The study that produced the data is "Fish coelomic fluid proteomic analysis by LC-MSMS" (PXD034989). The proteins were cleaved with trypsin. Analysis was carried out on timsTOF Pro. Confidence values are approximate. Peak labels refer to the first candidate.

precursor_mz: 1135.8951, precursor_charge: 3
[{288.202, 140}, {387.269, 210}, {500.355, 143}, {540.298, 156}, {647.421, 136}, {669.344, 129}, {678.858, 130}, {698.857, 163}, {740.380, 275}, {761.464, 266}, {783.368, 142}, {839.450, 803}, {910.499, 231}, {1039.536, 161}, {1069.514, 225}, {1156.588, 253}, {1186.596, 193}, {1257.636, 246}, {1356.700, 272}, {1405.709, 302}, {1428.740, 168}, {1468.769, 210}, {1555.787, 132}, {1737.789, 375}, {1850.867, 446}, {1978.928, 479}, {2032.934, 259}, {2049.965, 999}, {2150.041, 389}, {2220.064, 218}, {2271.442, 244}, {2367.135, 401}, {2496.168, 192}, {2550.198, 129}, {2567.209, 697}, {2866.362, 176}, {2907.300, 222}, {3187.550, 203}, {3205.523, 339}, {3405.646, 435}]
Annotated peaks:
288.202 → y2 +LR
387.269 → y3 +V
500.355 → y4 +L
647.421 → y5 +F
761.464 → y6 +N
1405.709 → y12
783.368 → y13^2 +C(+57.02)
1737.789 → y15 +GD
1850.867 → y16 +L
1978.928 → y17 +Q
2049.965 → y18 +A
2220.064 → y20 +AV
2367.135 → y21 +F
2496.168 → y22 +E
2567.209 → y23 +A
2866.362 → y26 +EAV
3205.523 → y29 +PEI
540.298 → b5
669.344 → b6 +E
740.380 → b7 +A
839.450 → b8 +V
1039.536 → b10 +AE
1186.596 → b11 +F
1257.636 → b12 +A
1356.700 → b13 +V
1555.787 → b15 +AQ
2032.934 → y18-17
2550.198 → y23-17
3187.550 → y29-18
3405.646 → parent
Proposed sequence: VTPEIEAVAEFAVAQLGDC(+57.02)TGDNEQNFLVLR (confidence 99%)
Modifications: carbamidomethylation on C19; Formula: C148H233N39O51S; Monoisotopic mass: 3404.6558 Da; Backbone bonds with an ion: 20 of 30; Protein: Vitellogenin domain-containing protein (LOC110529382, A0A8C7PBK7); Residues: 435-465; Neutral mass: 3404.663 Da